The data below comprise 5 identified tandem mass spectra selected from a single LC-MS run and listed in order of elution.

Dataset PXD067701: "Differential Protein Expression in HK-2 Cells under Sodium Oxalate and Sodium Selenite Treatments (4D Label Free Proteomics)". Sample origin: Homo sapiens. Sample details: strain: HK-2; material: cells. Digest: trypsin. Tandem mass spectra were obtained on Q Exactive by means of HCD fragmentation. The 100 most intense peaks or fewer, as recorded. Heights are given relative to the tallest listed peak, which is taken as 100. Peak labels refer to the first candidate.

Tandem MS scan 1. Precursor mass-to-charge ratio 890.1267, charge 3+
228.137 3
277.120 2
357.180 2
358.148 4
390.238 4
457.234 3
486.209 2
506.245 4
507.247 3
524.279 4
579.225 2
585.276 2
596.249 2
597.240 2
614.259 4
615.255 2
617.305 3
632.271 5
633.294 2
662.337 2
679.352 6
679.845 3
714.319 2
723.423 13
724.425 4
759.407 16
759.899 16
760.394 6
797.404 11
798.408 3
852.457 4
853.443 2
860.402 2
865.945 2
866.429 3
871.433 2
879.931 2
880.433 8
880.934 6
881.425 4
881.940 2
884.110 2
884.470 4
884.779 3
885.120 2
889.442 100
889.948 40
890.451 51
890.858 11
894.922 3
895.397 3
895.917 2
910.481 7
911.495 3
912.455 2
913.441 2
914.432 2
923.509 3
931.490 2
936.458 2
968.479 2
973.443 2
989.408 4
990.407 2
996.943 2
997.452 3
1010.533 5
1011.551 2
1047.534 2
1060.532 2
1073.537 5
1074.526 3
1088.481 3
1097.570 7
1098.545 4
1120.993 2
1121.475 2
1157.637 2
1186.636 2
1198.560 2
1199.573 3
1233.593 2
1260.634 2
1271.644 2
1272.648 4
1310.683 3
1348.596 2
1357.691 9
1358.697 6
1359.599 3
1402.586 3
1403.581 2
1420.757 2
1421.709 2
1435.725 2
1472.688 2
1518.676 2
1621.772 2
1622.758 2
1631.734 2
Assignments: y7 797.40, y8 910.48, y9 1047.53, y9^2 524.28, y11 1233.59, y11^2 617.31, b11 1157.64, b13 1435.73, b15 1621.77, b16^2 879.93, b17^2 936.46, b16-NH3^2 871.43, b20-NH3^2 1073.54, prec-H2O^3 884.11, y7 iso1 798.41
Sequence: LGISNHTHVVVYDGEHLGSFYAPR
Probability: 90%
Precursor error: +14.6 ppm
Neutral mass: 2667.358 Da

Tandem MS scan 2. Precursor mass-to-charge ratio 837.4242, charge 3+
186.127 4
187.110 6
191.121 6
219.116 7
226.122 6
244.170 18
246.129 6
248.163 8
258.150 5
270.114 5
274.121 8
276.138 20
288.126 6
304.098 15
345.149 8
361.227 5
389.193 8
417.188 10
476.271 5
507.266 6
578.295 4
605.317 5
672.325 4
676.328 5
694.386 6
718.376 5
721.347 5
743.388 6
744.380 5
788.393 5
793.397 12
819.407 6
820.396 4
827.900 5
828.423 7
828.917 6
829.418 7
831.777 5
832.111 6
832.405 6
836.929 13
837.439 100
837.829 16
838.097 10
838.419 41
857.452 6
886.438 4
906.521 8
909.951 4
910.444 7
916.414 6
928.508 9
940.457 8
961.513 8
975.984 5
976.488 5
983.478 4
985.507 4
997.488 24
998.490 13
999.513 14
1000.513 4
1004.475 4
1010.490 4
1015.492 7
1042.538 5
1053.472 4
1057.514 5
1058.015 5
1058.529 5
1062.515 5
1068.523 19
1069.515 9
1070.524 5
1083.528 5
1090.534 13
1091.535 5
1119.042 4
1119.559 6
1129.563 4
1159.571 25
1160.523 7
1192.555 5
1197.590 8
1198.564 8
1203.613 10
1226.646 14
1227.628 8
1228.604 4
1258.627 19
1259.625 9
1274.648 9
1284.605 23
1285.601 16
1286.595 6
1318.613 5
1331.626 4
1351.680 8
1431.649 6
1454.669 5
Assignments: y2 248.16, y4 476.27, y13 1351.68, y13^2 676.33, y17^2 909.95, y18^2 983.48, y20^2 1083.53, y21^2 1119.04, b2 274.12, b3 345.15, b10 1159.57, b12^2 672.33, y16-H2O^2 832.41
Sequence: SWASLFHDSKPSSSSPVAYVETK
Probability: 90%
Precursor error: +15.2 ppm
Neutral mass: 2509.251 Da

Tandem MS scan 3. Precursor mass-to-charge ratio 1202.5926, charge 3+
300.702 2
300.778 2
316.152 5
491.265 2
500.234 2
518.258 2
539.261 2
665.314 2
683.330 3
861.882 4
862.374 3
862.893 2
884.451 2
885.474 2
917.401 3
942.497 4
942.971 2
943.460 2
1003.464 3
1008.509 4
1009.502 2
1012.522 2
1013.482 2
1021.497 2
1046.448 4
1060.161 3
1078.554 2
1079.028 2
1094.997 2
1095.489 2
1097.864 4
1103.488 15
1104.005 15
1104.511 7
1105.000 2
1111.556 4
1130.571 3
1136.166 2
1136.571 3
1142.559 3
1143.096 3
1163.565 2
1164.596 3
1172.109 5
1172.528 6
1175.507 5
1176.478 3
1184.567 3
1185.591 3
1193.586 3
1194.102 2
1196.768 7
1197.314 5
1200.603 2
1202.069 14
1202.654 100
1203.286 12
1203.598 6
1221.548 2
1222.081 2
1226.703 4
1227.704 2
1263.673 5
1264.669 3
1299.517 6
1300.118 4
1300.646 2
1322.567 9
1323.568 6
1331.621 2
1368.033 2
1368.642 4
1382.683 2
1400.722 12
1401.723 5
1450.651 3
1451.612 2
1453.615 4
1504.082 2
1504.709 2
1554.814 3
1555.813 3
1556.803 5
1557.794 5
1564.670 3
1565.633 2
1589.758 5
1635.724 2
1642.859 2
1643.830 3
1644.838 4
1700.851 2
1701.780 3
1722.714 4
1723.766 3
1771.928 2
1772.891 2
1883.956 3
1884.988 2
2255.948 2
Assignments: y7 917.40, y8 1046.45, y10 1322.57, y11 1450.65, y12 1564.67, y13 1635.72, y14^2 861.88, y19^2 1103.49, y21^2 1221.55, b3 316.15, b10 1008.51, b12 1164.60, b13 1263.67, b14 1400.72, b19 1883.96, b19^2 942.50, b22^2 1078.55, y19-NH3^2 1095.00, b21-H2O^2 1012.52, y19-NH3^2 iso1 1095.49, b13 iso1 1264.67, y10 iso1 1323.57, b14 iso1 1401.72
Sequence: TVDLGLTGNHGVVHPSLADSANKFEENTYC(cam)FGR
Probability: 90%
Precursor error: +15.4 ppm
Neutral mass: 3604.756 Da

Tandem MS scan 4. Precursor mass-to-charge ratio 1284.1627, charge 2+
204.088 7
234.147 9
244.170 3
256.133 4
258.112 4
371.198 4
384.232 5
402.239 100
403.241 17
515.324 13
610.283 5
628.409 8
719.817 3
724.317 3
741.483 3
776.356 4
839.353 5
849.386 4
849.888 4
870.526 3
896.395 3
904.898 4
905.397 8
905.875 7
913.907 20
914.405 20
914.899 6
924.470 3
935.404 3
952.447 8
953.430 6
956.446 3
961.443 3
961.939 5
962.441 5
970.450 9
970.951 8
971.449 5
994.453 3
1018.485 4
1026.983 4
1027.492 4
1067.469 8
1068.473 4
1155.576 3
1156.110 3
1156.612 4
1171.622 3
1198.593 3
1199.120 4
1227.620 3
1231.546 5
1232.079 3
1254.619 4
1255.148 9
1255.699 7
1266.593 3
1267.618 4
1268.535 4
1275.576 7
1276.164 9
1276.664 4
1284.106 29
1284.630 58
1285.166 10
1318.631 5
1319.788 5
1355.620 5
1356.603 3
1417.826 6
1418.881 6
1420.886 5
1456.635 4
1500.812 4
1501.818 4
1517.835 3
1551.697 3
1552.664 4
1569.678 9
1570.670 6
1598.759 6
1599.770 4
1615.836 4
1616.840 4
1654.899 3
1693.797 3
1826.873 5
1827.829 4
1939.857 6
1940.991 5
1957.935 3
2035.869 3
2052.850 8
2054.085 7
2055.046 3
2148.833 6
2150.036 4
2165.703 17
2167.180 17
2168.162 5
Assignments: y2 234.15, y4 402.24, y5 515.32, y6 628.41, y7 741.48, y8 870.53, y14 1500.81, y15 1615.84, y22^2 1198.59, b6 610.28, b7 724.32, b8 839.35, b9 952.45, b10 1067.47, b12 1268.54, b14 1456.64, b15 1569.68, b16^2 849.39, b17^2 913.91, b18 1939.86, b18^2 970.45, b19^2 1026.98, y4-H2O 384.23, y18-NH3 1940.99, b9-NH3 935.40, b14-H2O^2 719.82, b15-H2O 1551.70, b15-NH3 1552.66, b15-H2O^2 776.36, b17-H2O^2 904.90, b17-NH3^2 905.40, b18-H2O^2 961.44, b18-NH3^2 961.94, b19-NH3^2 1018.49, y4 iso1 403.24, b16^2 iso1 849.89, b17^2 iso1 914.41, b17^2 iso2 914.90, b18-NH3^2 iso1 962.44, b18^2 iso1 970.95, b18^2 iso2 971.45, b19^2 iso1 1027.49, b10 iso1 1068.47, y14 iso1 1501.82, b15 iso1 1570.67, y15 iso1 1616.84
Sequence: NGPGFHNDIDSNSTIQEILIPASK
Probability: 99%
Precursor error: +17.3 ppm
Neutral mass: 2566.311 Da

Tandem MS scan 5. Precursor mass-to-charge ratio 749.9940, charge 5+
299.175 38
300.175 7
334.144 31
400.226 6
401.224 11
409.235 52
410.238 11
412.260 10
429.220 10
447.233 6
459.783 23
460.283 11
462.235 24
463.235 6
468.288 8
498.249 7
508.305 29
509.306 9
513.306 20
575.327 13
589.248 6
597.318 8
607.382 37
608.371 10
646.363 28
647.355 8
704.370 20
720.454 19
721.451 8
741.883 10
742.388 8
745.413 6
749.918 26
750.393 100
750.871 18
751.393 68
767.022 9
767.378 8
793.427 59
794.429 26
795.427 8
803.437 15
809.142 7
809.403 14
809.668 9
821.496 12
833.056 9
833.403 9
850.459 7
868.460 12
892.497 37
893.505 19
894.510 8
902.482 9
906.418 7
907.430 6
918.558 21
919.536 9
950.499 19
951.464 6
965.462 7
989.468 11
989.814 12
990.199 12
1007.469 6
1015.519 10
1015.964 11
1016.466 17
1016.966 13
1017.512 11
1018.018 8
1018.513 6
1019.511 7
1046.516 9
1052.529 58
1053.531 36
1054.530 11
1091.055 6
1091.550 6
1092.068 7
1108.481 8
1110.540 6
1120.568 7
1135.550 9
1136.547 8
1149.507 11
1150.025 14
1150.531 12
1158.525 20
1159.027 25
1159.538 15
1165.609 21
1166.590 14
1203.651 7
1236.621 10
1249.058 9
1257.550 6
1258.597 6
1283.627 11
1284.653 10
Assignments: y3 409.24, y4 508.31, y5 607.38, y6 720.45, y7 821.50, y8 918.56, y8^2 459.78, y16^2 902.48, y18^2 1017.51, y19^2 1091.06, y24^3 951.46, y26^3 989.47, b3 299.18, b4 412.26, b5 513.31, y3 iso1 410.24, y8^2 iso1 460.28, y4 iso1 509.31, y6 iso1 721.45, y18^2 iso1 1018.02, y18^2 iso2 1018.51, y19^2 iso1 1091.55
Sequence: GLQLTPGIGGMQQHFFDDEDRTVPSTPTLVVPHR
Probability: 90%
Precursor error: +17.4 ppm
Neutral mass: 3744.934 Da